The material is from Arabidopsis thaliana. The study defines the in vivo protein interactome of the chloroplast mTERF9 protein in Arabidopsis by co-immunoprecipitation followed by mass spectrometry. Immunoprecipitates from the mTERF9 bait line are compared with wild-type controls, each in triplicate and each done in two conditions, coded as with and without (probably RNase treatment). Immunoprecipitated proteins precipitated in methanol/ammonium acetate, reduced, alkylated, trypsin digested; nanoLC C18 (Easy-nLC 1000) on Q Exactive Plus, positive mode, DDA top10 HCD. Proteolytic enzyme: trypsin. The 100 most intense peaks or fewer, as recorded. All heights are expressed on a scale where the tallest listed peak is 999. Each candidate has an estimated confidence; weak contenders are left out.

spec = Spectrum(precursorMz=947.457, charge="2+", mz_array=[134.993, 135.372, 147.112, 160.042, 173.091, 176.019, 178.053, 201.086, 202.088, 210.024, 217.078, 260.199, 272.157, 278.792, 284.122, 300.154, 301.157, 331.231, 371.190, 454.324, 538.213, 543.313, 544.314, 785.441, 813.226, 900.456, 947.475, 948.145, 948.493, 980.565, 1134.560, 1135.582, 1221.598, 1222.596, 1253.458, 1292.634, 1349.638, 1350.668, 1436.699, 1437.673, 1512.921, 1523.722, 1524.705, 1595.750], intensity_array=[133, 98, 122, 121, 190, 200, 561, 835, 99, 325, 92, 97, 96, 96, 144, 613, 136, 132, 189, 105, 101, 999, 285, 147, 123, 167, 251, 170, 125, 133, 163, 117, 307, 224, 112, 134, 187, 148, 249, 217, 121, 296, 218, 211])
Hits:
* AEVASSGASSFDELPDALK	0.99
Modified residues: none
Chemical formula: C81H128N20O32
Intensity explained: 61%
Bond coverage: 14 of 18
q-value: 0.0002
Measured neutral mass: 1892.899 Da
Annotated peaks: y5+ = 543.313, b2+ = 201.086, b3+ = 300.154, y11+ = 1221.598, y15+ = 1523.722, y5+ isotope = 544.314, y14+ = 1436.699, y11+ isotope = 1222.596, a2+ = 173.091, b4+ = 371.190, y13+ = 1349.638, y8+ = 900.456, y10+ = 1134.560, y7+ = 785.441, internal PDA = 284.122, b3+ isotope = 301.157, y12+ = 1292.634, y3+ = 331.231, y1+ = 147.112, b2+ isotope = 202.088, y2+ = 260.199, a3+ = 272.157